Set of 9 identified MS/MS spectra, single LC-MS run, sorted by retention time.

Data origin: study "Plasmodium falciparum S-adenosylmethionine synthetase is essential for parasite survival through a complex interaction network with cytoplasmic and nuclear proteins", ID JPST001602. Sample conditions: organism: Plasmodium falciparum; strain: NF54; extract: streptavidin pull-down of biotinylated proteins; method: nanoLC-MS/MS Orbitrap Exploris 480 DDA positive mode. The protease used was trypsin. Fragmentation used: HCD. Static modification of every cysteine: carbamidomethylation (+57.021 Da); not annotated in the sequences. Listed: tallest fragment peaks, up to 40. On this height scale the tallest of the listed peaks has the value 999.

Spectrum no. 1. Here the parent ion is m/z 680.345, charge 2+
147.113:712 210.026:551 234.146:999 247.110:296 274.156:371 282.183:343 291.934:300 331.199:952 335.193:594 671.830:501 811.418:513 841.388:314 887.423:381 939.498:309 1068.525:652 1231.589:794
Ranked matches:
  KYEQYELATSK (confidence 0.99)
PTMs: none | Chemical formula: C61H94N14O21 | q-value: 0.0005
Peak annotations: y1 at 147.11, y2 at 234.15, y3 at 335.19, y7 at 811.42, y9 at 1068.53, y10 at 1231.59, b2-H2O at 274.16, parent-NH3^2+ at 671.83

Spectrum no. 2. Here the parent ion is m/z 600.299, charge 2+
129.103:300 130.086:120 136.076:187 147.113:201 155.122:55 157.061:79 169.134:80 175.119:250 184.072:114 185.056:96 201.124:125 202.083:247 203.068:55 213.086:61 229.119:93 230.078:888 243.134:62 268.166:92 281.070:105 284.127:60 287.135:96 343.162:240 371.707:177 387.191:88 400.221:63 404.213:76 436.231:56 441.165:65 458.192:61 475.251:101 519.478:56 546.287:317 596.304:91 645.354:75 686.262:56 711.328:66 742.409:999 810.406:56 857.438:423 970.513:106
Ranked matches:
  NDLDPVAAQEK (confidence 0.99)
PTMs: none | Chemical formula: C50H82N14O20 | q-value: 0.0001
Peak annotations: y1 at 147.11, y3 at 404.21, y4 at 475.25, y5 at 546.29, y6 at 645.35, y7 at 742.41, y7^2+ at 371.71, y8 at 857.44, y9 at 970.51, b2 at 230.08, b3 at 343.16, b4 at 458.19, y1-H2O at 129.10, y1-NH3 at 130.09, y3-NH3 at 387.19, b4-NH3 at 441.17, a2 at 202.08, internal DL-CO at 201.12, internal DP at 213.09, internal DL at 229.12, internal PVA at 268.17, internal PVAAQE at 596.30

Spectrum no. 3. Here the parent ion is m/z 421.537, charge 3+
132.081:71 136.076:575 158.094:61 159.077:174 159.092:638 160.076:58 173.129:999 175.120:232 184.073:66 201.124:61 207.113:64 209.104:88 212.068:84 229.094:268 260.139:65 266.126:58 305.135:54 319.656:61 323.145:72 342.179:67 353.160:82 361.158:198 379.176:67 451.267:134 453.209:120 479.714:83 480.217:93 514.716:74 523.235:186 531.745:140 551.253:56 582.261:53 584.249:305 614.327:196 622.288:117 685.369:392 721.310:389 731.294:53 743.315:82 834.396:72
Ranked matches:
  SLNNIHMYDR (confidence 0.99)
PTMs: none | Chemical formula: C53H83N17O17S | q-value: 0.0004
Peak annotations: y1 at 175.12, y3 at 453.21, y4 at 584.25, y5 at 721.31, y5^2+ at 361.16, y6 at 834.40, y8^2+ at 531.75, b2 at 201.12, y1-NH3 at 158.09, y8-NH3^2+ at 523.24, a2 at 173.13, internal NN at 229.09, internal LNN at 342.18, Imm-Y at 136.08

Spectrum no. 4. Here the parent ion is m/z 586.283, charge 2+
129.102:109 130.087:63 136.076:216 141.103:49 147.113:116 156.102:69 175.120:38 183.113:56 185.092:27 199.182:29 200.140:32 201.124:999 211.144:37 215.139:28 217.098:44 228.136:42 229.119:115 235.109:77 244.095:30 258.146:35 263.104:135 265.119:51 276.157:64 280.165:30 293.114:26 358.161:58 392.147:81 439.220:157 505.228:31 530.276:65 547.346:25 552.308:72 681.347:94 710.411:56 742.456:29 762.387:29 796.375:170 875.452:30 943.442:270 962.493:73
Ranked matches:
  DIFDEIYEK (confidence 0.99)
PTMs: none | Chemical formula: C54H78N10O19 | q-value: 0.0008
Peak annotations: y1 at 147.11, y2 at 276.16, y3 at 439.22, y4 at 552.31, y5 at 681.35, y6 at 796.38, y7 at 943.44, b2 at 229.12, y1-H2O at 129.10, y1-NH3 at 130.09, y2-H2O at 258.15, a2 at 201.12, internal FD-CO at 235.11, internal FD at 263.10, internal YE-CO at 265.12, internal YE at 293.11, internal DEI at 358.16, internal FDE at 392.15, internal IFDE at 505.23, Imm-Y at 136.08

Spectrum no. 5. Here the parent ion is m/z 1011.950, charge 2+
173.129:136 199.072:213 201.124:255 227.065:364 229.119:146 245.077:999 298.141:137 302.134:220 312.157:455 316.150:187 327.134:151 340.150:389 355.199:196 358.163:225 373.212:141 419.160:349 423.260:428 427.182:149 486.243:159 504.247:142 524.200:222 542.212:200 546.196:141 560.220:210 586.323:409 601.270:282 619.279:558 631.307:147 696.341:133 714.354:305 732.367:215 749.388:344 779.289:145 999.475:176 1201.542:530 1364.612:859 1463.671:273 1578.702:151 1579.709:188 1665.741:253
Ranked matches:
  EDISDVYSDSYYYYLK (confidence 0.99)
PTMs: none | Chemical formula: C94H127N17O33 | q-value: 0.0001
Peak annotations: y3 at 423.26, y4 at 586.32, y5 at 749.39, y7 at 999.48, y9 at 1201.54, y9^2+ at 601.27, y10 at 1364.61, y11 at 1463.67, y12 at 1578.70, y13 at 1665.74, b2 at 245.08, b3 at 358.16, b5 at 560.22, y5-NH3 at 732.37, b2-H2O at 227.07, b3-H2O at 340.15, b4-H2O at 427.18, b5-H2O at 542.21, internal IS-CO at 173.13, internal IS at 201.12, internal DI at 229.12, internal DIS-H2O at 298.14, internal SDV at 302.13, internal DIS at 316.15, internal YY at 327.13, y12 M+1 at 1579.71

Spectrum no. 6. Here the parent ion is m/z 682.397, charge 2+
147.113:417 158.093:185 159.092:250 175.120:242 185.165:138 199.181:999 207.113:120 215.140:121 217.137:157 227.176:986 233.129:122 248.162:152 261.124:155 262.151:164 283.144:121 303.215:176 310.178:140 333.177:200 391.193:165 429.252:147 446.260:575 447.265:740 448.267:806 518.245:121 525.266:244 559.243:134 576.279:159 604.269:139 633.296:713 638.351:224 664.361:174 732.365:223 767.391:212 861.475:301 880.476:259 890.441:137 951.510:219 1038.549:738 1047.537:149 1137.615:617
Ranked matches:
  ILVSALELSQYK (confidence 0.99)
PTMs: none | Chemical formula: C63H106N14O19 | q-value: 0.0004
Peak annotations: y1 at 147.11, y2 at 310.18, y4 at 525.27, y5 at 638.35, y6 at 767.39, y7 at 880.48, y8 at 951.51, y9 at 1038.55, y10 at 1137.62, b2 at 227.18, a2 at 199.18

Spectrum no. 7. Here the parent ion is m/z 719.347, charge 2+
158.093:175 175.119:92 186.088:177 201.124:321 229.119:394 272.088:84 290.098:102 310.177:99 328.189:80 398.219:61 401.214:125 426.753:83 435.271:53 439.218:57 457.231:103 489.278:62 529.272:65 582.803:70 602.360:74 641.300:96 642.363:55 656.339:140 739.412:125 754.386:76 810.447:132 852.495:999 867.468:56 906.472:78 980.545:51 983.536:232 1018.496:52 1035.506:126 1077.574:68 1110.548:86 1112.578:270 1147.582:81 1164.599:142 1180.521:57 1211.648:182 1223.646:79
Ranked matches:
  SSDIEQDIDFLR (confidence 0.90)
PTMs: none | Chemical formula: C61H96N16O24 | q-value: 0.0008
Peak annotations: y1 at 175.12, y3 at 435.27, y7 at 906.47, y8 at 1035.51, b3 at 290.10, y1-NH3 at 158.09, y8-NH3 at 1018.50, b3-H2O at 272.09

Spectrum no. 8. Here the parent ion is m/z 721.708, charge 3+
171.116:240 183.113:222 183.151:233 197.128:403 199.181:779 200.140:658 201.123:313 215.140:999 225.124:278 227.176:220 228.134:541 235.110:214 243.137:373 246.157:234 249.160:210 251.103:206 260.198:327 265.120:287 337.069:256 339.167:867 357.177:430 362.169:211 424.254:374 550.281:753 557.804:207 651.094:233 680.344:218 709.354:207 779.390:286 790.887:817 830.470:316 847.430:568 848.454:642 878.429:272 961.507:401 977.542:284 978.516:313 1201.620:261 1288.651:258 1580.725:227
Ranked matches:
  ELNIIYESSHFVQVDELK (confidence 0.99)
PTMs: none | Chemical formula: C98H151N23O32 | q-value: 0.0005
Peak annotations: y2 at 260.20, y7 at 830.47, y8 at 977.54, y9^2+ at 557.80, y10 at 1201.62, y11 at 1288.65, y12^2+ at 709.35, y13^2+ at 790.89, y14^2+ at 847.43, b2 at 243.14, b3 at 357.18, b2-H2O at 225.12, b3-H2O at 339.17, a2 at 215.14, internal II-CO at 199.18, internal LN-CO at 200.14, internal II at 227.18, internal LN at 228.13

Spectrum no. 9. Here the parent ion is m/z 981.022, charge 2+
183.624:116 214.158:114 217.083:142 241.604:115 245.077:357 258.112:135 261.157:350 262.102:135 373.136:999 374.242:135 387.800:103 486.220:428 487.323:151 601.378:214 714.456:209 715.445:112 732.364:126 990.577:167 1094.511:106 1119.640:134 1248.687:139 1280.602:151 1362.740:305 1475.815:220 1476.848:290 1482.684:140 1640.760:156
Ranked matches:
  DEQILNEEYLLNLINK (confidence 0.99)
PTMs: none | Chemical formula: C87H141N21O30 | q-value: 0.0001
Peak annotations: y2 at 261.16, y3 at 374.24, y4 at 487.32, y6 at 714.46, y9 at 1119.64, y10 at 1248.69, y11 at 1362.74, y12 at 1475.82, b2 at 245.08, b3 at 373.14, b4 at 486.22, a2 at 217.08, internal EQ at 258.11